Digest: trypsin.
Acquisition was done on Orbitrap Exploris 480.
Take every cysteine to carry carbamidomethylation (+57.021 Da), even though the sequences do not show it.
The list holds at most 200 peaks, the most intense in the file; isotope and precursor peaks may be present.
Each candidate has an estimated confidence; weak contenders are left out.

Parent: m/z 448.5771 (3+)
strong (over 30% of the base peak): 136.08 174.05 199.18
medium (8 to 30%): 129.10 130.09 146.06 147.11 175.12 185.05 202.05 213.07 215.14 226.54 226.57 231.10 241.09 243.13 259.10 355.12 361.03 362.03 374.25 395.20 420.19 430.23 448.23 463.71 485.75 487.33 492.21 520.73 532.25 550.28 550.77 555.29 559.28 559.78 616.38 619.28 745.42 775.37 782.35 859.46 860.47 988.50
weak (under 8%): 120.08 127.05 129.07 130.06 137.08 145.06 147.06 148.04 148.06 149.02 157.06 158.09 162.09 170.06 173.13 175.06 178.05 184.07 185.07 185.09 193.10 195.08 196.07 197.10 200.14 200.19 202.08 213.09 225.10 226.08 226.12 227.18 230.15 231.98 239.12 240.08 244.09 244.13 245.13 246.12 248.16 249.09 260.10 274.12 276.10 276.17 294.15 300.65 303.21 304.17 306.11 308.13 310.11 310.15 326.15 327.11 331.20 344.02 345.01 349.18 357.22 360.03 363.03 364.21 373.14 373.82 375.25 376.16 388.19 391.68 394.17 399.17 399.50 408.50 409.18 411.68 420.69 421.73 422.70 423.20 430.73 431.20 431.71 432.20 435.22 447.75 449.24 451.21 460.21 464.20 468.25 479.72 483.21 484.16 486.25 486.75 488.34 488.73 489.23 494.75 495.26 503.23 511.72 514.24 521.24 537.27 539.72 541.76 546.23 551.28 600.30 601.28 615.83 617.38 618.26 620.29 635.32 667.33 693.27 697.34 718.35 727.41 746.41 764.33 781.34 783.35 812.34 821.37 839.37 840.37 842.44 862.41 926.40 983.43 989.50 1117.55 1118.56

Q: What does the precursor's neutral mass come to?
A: 1342.709 Da [(m/z − 1.00728) × 3].

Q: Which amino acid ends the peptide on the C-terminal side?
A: Arginine, written R.

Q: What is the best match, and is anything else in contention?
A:
1. IIEENEEIAKR (99%)

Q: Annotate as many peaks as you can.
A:
mz,ion
175.12,y1
303.21,y2
374.25,y3
487.33,y4
745.42,y6
859.46,y7
430.23,y7 2+
988.50,y8
494.75,y8 2+
1117.55,y9
559.28,y9 2+
227.18,b2
158.09,y1-NH3
727.41,y6-H2O
364.21,y6-H2O 2+
421.73,y7-NH3 2+
485.75,y8-H2O 2+
486.25,y8-NH3 2+
550.28,y9-H2O 2+
839.37,b7-H2O
199.18,a2
373.14,int. EEN
200.19,a2 M+1
430.73,y7 2+ M+1
486.75,y8-NH3 2+ M+1
488.34,y4 M+1
495.26,y8 2+ M+1
559.78,y9 2+ M+1
840.37,b7-H2O M+1
860.47,y7 M+1
989.50,y8 M+1
1118.56,y9 M+1

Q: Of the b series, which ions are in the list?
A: b2.